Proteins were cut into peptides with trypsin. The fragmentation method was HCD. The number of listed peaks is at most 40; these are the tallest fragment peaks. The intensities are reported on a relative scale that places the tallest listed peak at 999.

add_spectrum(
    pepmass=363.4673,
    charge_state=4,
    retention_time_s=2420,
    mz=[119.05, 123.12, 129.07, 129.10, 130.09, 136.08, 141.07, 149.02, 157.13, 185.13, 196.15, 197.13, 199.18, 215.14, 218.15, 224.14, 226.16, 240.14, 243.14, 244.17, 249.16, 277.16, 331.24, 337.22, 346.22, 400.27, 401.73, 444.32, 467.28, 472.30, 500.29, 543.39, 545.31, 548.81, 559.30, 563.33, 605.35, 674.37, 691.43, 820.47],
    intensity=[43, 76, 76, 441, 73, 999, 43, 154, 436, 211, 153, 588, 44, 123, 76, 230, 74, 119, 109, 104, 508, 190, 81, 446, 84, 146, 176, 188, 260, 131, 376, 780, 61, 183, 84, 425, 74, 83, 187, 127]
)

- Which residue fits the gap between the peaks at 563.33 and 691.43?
  The residue mass of lysine (K) is 128.09, which matches the gap of 128.10.

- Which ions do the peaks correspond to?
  {"y2": 244.17, "y3": 400.27, "y4": 563.33, "y5": 691.43, "y5++": 346.22, "y6": 820.47, "y7++": 467.28, "y8++": 548.81, "y9++": 605.35, "y1-H2O": 129.10, "y1-NH3": 130.09, "y2-H2O": 226.16, "y6-H2O++": 401.73, "b2-H2O": 224.14, "b3-H2O": 337.22, "b4-H2O": 500.29, "internal LE-CO": 215.14, "internal LE": 243.14, "internal LY-CO": 249.16, "internal LY": 277.16, "imm Y": 136.08}

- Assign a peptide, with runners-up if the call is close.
  QLLYLEKYRPK
Conf.: 99%

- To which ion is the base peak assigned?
  m/z: 136.08 | Ion: imm Y | Description: the immonium ion of tyrosine